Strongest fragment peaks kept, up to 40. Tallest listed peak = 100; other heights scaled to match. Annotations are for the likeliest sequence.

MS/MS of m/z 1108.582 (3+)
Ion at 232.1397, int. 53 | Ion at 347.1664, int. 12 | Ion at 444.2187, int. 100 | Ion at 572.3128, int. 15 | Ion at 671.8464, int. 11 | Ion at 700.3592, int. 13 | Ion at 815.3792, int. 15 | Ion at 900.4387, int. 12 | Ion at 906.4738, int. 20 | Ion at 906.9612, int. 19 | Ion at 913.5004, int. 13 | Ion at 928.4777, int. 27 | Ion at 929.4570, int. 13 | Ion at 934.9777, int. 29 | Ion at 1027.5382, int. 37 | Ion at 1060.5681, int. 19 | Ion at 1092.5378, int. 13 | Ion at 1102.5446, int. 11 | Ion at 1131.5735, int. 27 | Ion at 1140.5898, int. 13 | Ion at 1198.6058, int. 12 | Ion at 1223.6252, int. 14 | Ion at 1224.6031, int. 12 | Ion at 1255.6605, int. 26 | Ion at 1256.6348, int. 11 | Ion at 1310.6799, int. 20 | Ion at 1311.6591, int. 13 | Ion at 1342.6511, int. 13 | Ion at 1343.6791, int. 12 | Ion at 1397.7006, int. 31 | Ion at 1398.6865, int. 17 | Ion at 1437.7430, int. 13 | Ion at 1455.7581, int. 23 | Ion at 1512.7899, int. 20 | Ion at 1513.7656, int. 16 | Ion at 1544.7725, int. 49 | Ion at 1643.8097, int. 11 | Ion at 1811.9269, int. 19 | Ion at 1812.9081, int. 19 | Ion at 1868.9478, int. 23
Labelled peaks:
232.14  y2
347.17  y3
444.22  y4
572.31  y5
913.50  y8
1060.57  y9
1223.63  y10
1310.68  y11
1397.70  y12
1544.77  y13
1811.93  y16
906.47  y16++
1868.95  y17
934.98  y17++
1092.54  y20++
1198.61  y22++
700.36  b7
815.38  b8
928.48  b9
1027.54  b10
1255.66  b12
671.85  b13++
1455.76  b14
1512.79  b15
1140.59  y21-NH3++
1437.74  b14-H2O
1311.66  b25-NH3++
Top candidate: SLNGEKADIVLDSIGPAVFSSYFEVLKPN[+0.9840]GR
Conf.: secure, 99%
Other candidates: none in contention
Molecular formula: C150H235N37O48
Share of listed intensity explained: 77%
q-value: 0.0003
Protein match: Oxidoreductase (BATR1942_07305, A0ABN3Z8R7)
Protein positions: 216-246
Observed mass: 3322.724 Da
Order taken from the database: S1-A7, P16-V18, E24-L26, G30-R31

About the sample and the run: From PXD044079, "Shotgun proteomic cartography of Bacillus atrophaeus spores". organism=Bacillus atrophaeus ATCC 9372. Conditions of this sample: strain: ATCC 9372; material: spores; extract: SDS-PAGE single band, trypsin digest. The protease used was trypsin. The instrument in this experiment was Q Exactive HF.